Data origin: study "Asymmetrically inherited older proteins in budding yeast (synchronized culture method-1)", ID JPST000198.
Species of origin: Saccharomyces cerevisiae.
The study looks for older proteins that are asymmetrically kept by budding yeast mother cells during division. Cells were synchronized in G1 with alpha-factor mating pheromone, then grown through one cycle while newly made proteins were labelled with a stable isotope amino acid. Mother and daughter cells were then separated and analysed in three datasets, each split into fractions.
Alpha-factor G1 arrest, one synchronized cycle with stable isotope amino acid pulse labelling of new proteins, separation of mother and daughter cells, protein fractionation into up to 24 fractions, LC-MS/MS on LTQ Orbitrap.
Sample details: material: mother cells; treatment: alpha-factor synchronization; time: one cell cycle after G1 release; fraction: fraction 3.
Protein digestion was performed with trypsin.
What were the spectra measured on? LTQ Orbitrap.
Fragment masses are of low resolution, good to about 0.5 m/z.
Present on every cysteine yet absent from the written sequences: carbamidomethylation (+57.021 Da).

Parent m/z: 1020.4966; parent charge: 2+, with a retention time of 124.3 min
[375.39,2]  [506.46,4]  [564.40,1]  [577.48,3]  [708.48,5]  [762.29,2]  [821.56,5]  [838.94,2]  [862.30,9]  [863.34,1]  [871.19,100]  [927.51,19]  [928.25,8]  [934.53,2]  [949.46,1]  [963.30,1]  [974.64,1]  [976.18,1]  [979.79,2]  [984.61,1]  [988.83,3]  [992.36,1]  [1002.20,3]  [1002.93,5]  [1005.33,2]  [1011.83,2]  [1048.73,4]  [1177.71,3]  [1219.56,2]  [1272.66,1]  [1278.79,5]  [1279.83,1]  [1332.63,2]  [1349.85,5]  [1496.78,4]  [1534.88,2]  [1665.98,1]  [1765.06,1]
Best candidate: GELPFM(ox)ATENIIMAMVEK
ID confidence: 99%
Competing matches: none
Formula: C89H146N20O28S3; Theoretical neutral mass: 2038.9778 Da; Precursor mass error: +0.4 ppm; Intensity explained: 81%; Bonds covered: 13 of 17; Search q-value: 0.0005; Source protein: Adenylosuccinate lyase (ADE13, Q05911); Protein's organism: Saccharomyces cerevisiae; Precursor neutral mass: 2038.979 Da
Peak labels: y3+ 375.39, y4+ 506.46, y5+ 577.48, y6+ 708.48, y7+ 821.56, y15-H2O++ 862.30, y15++ 871.19, y16++ 927.51, b9-H2O+ 974.64, y9+ 1048.73, y10+ 1177.71, b11+ 1219.56, y11+ 1278.79, y11+ 13C 1279.83, y12+ 1349.85, y13+ 1496.78, b14+ 1534.88, b15+ 1665.98, b16+ 1765.06